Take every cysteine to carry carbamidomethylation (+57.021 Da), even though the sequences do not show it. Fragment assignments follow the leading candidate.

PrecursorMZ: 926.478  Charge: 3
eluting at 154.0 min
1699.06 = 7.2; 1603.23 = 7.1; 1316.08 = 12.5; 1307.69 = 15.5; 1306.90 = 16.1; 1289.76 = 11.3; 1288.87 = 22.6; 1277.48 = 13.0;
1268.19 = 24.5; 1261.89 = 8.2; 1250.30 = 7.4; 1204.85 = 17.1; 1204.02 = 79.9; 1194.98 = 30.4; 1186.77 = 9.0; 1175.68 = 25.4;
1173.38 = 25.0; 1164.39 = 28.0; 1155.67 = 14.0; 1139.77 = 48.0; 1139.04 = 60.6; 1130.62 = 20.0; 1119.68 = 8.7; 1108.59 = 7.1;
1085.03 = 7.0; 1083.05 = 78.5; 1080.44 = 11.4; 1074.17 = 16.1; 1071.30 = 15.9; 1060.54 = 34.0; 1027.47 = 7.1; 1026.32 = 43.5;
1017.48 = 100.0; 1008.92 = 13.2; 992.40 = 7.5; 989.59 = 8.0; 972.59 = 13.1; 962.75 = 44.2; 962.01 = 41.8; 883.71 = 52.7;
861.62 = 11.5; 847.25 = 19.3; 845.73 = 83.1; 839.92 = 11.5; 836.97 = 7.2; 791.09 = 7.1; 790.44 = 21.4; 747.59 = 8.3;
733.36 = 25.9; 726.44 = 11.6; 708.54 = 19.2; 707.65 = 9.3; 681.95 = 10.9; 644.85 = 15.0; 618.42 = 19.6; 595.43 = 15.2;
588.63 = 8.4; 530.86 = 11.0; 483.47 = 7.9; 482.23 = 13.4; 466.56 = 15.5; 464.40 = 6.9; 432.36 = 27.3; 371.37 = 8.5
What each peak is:
y4	432.36
y6	618.42
y7	733.36
y8	861.62
y9	989.59
y10	1060.54
y10^2	530.86
y11	1175.68
y11^2	588.63
y12	1288.87
y12^2	644.85
y15^2	790.44
y16^2	847.25
y18^2	962.01
y19^2	1026.32
y20^2	1083.05
y21^2	1139.77
y22^2	1204.02
y23^2	1268.19
y24^3	883.71
b3	371.37
b6	726.44
b14	1603.23
y9-17	972.59
y20-18^2	1074.17
y21-18^2	1130.62
b4-18	482.23
b5-18	595.43
b6-18	708.54
b23^3 or y23-18^3	839.92
y12 isotope	1289.76
ID: ELKELLQ[Deamidated]TELSGFLDAQKDADAVDK - 90%
Modified residues: deamidation on Q7 | Elemental formula: C121H197N29O45 | Calculated monoisotopic mass: 2776.4018 Da | Cleavages seen: 17 of 24 | Source protein: Protein S100-A1 (S100A1, P02639) | Neutral mass: 2776.412 Da | Order taken from the database: T8-E9, S11-F13, A20-D21, A22-K25

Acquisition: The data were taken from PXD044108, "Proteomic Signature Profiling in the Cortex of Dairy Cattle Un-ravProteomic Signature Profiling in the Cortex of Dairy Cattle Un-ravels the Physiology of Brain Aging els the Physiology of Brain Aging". The biological material was derived from Bos taurus. Conditions of this sample: material: brain cortex; health: healthy; treatment: adult (7-12 years). Digestion of the proteins employed trypsin. Measured on LTQ Orbitrap (CID). Expect fragment mass errors of up to 0.5 m/z.